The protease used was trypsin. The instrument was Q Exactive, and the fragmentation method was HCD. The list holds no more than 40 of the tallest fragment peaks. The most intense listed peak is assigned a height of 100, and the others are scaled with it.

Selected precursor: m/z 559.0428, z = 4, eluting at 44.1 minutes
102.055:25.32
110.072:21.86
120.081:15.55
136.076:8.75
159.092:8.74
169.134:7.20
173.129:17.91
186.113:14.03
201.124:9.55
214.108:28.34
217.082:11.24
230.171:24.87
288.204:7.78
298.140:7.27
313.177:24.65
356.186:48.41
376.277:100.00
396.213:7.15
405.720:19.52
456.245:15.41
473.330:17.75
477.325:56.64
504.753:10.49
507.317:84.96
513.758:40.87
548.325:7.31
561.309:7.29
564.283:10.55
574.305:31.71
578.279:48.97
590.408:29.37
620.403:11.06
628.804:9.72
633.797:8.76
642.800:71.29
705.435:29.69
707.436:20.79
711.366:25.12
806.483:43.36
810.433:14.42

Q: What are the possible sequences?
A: (tmt)-ASGEHVTDEEIESLMK(tmt) (0.99)

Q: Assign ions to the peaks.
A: y1+ = 376.28, y2+ = 507.32, b10++ = 642.80, b9++ = 578.28, b5++ = 356.19, b8++ = 513.76, b4+ = 574.31, imm E = 102.06, b5+ = 711.37, tag ion = 230.17, imm H = 110.07, y4+ = 707.44, b6++ = 405.72, int(VT-CO) = 173.13, b7++ = 456.25, b6+ = 810.43, int(TD) = 217.08, y3+ = 620.40, b8-H2O++ = 504.75, int(VT) = 201.12, b10-H2O++ = 633.80

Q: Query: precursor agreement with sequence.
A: The error is +3.2 ppm relative to the theoretical m/z of 559.0410.

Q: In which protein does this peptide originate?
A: Troponin C, skeletal muscle (TNNC2, P02585), residues 122 to 137.

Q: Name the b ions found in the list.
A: b4, b5, b6, b7, b8, b9 and b10.

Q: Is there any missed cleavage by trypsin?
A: None.